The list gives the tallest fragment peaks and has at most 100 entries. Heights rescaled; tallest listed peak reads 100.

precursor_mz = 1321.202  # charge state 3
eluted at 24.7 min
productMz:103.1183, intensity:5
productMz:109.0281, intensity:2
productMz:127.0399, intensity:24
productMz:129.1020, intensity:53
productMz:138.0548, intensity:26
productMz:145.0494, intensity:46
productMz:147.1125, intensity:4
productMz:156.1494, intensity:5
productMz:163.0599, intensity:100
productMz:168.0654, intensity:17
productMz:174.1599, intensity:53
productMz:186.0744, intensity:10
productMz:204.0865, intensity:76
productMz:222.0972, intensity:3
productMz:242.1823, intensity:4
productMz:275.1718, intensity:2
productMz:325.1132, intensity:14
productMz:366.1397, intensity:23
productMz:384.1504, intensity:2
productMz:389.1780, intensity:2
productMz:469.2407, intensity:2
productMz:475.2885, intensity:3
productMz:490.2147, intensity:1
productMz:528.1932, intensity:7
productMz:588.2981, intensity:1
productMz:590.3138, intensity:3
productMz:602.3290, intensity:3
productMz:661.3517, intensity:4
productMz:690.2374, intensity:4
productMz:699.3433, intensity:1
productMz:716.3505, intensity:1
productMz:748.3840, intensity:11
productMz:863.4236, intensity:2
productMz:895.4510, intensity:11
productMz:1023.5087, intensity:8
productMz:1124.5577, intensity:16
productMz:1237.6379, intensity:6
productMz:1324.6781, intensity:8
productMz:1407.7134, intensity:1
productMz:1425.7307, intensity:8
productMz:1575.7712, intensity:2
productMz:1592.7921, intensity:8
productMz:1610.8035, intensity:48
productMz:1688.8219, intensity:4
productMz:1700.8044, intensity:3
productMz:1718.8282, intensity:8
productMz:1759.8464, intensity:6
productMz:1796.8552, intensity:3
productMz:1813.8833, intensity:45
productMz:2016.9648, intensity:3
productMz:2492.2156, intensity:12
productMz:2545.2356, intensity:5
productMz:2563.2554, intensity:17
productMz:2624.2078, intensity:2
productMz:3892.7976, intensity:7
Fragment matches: 147.1125 y1+, 275.1718 y2+, 475.2885 y4+, 590.3138 y5+, 661.3517 y6+, 748.3840 y7+, 895.4510 y8+, 1023.5087 y9+, 1124.5577 y10+, 1237.6379 y11+, 1324.6781 y12+, 1425.7307 y13+, 588.2981 b6+, 716.3505 b7+, 863.4236 b8+, 129.1020 y1-H2O+, 1407.7134 y13-H2O+, 469.2407 b5-H2O+, 138.0548 HexNAc fragment, 168.0654 HexNAc-2H2O, 186.0744 HexNAc-H2O, 204.0865 HexNAc, 366.1397 HexHexNAc, 528.1932 Hex2HexNAc, 1610.8035 Y0+, 1813.8833 Y1+, 2016.9648 Y2+
Match: N(HexNAc2Hex12)ATSLTQFSADSLQK
Confidence: 0.90
PTMs: an N-glycan of composition HexNAc2Hex12 on N1
Molecular formula: C156H257N21O96
Neutral mass: 3960.584 Da

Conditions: Digestion enzyme: trypsin.